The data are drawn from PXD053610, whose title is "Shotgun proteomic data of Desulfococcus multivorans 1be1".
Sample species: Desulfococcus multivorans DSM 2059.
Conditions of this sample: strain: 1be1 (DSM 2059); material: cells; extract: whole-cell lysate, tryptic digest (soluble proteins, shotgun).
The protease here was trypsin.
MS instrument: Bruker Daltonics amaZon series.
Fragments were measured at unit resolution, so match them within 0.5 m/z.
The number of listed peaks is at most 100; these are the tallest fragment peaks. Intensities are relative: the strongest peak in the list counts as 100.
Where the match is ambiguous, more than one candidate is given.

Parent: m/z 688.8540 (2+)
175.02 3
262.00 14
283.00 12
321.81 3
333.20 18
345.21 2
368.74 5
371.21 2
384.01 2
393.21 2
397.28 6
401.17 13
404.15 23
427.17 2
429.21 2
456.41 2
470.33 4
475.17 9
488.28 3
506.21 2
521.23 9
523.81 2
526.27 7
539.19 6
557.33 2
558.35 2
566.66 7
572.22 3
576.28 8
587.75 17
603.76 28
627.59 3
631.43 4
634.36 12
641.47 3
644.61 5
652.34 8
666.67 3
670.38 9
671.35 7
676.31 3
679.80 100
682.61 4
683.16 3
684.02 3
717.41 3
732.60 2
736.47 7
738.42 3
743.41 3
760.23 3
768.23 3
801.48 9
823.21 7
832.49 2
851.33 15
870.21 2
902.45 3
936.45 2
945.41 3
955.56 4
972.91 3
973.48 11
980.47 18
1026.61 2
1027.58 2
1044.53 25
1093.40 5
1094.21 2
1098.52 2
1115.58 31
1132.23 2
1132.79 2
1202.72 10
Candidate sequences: {"AVLLEDC(cam)TAAASR": "99%"}
Modifications: carbamidomethylation on C7; Formula: C56H97N17O21S; Calculated mass: 1375.6766 Da; Mass error: +12.3 ppm; Bonds covered: 11 of 12; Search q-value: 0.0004; From protein: Isochorismatase hydrolase (dsmv_3733, S7U6N9); Organism: Desulfococcus multivorans; Observed mass: 1375.693 Da
Fragment ions:
y1: 175.02
y2: 262.00
y3: 333.20
y4: 404.15
y5: 475.17
y6: 576.28
y7: 736.47
y7++: 368.74
y8: 851.33
y9: 980.47
y10: 1093.40
y11++: 603.76
b4: 397.28
b5: 526.27
b6: 641.47
b7: 801.48
b8: 902.45
b9: 973.48
b10: 1044.53
b11: 1115.58
b12: 1202.72
b9-H2O: 955.56
precursor-H2O++: 679.80
y10 isotope: 1094.21